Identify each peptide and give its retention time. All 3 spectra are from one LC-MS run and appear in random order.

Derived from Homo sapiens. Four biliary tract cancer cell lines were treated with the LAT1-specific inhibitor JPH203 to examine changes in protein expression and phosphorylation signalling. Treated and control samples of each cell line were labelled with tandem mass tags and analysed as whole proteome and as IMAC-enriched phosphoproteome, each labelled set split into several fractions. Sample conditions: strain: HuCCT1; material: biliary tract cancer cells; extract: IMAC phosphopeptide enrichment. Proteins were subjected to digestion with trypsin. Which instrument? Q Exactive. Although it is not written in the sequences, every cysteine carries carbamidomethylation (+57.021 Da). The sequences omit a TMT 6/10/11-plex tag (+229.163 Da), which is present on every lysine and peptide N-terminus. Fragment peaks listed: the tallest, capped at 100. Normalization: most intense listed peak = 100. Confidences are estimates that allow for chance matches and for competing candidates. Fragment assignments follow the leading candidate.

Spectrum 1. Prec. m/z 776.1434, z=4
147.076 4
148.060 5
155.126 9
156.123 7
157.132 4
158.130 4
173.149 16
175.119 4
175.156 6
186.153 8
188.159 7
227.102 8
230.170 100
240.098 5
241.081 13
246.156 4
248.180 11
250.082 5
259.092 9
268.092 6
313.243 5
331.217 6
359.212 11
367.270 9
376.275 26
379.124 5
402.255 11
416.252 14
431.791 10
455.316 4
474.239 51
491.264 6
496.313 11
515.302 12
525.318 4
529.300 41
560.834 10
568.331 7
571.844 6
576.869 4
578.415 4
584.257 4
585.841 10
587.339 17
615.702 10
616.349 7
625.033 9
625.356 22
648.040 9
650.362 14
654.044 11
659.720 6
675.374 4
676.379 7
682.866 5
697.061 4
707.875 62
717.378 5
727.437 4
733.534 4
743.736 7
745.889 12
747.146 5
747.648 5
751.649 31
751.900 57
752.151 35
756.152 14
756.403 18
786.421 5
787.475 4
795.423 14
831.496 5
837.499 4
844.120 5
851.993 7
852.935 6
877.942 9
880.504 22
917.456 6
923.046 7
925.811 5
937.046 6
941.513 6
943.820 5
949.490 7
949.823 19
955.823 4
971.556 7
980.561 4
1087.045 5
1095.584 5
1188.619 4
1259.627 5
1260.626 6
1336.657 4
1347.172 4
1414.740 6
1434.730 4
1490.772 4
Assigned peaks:
cleaved tag	230.170
b8 2+	707.875
p-H3PO4 4+ isotope	751.900
b2	474.239
b5 2+	529.300
p-H3PO4 4+ 2nd isotope	752.151
p-H3PO4 4+	751.649
y1	376.275
y6 2+	625.356
y10-H3PO4 2+	795.423
b3 2+	416.252
b7 2+	650.362
y9-H3PO4 2+	745.889
b1	359.212
y4 2+	496.313
y3 2+	431.791
y5 2+	560.834
b6 2+	585.841
y2 2+	367.270
b12-H3PO4 2+	877.942
y6-H2O 2+	616.349
y11-H3PO4 2+	852.935
y12-H3PO4 2+	917.456
b8	1414.740
y7 2+	682.866
b3	831.496
y15-H3PO4 2+	1087.045
y8-H3PO4 2+	717.378
int PEIED	584.257
y2	733.534
y9-H3PO4	1490.772
Leading candidate: EDKPEIEDVGS[Phospho]DEEEEKK (near certain, 99%)
Elution time: 61.8 minutes

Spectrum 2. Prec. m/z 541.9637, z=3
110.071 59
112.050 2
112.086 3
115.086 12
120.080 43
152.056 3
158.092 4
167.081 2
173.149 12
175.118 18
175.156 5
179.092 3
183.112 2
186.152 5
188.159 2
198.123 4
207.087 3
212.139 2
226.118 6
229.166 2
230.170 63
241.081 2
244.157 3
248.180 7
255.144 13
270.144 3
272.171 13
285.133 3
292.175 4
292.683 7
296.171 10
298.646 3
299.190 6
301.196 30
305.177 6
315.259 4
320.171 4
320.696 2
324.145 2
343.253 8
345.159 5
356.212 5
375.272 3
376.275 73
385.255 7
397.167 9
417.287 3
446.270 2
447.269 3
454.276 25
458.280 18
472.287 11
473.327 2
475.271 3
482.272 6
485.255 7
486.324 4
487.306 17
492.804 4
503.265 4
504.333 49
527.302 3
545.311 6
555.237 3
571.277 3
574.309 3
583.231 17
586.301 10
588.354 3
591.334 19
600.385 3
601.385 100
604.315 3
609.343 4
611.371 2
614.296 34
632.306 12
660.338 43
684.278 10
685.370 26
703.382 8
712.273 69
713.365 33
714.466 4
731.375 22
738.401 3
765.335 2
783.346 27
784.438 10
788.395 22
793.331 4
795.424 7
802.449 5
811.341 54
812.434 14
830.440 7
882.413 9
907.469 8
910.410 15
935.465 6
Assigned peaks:
y3	601.385
y1	376.275
b4	712.273
cleaved tag	230.170
b5	811.341
y2	504.333
b4-H3PO4	614.296
b5-H3PO4	713.365
y3 2+	301.196
a5	783.346
y2-NH3	487.306
b3	583.231
b6	910.410
b6-H3PO4	812.434
a4	684.278
a6	882.413
b1	397.167
b3-H3PO4	485.255
y3-NH3 2+	292.683
int PQ	226.118
b2-H3PO4	356.212
y2-H2O	486.324
int PQ-CO	198.123
y4	714.466
b5-H2O	793.331
a3	555.237
y2-NH3 2+	244.157
Leading candidate: S[Phospho]GEEVVIPQK (near certain, 99%)
Elution time: 65.8 minutes

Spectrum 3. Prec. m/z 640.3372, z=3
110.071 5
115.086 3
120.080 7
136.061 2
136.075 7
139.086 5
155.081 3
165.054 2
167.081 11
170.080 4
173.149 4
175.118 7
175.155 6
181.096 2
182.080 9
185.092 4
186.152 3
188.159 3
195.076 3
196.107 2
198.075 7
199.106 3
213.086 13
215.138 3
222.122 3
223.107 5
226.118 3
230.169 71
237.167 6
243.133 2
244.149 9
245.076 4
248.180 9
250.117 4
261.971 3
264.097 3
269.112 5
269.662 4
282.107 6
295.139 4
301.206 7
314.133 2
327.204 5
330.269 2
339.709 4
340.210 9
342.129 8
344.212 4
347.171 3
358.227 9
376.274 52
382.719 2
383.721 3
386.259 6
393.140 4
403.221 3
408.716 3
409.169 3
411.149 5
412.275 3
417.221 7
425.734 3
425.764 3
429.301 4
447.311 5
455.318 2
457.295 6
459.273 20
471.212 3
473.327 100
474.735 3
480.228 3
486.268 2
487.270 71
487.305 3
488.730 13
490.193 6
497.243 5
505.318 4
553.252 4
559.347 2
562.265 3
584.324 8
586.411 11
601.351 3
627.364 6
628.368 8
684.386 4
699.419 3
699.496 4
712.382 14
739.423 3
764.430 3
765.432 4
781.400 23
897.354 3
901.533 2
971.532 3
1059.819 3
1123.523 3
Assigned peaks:
y2	473.327
b3	487.270
cleaved tag	230.169
y1	376.274
a3	459.273
b5	712.382
int PD	213.086
y3	586.411
b2	358.227
int PDE	342.129
b4	584.324
b1	301.206
y2 2+	237.167
int PD-CO	185.092
a5	684.386
int DE	245.076
y4	699.496
int PQ	226.118
int EL-CO	215.138
y2-H2O	455.318
int EL	243.133
Leading candidate: AGEPQS[Phospho]PDELLPK (near certain, 99%)
Elution time: 73.5 minutes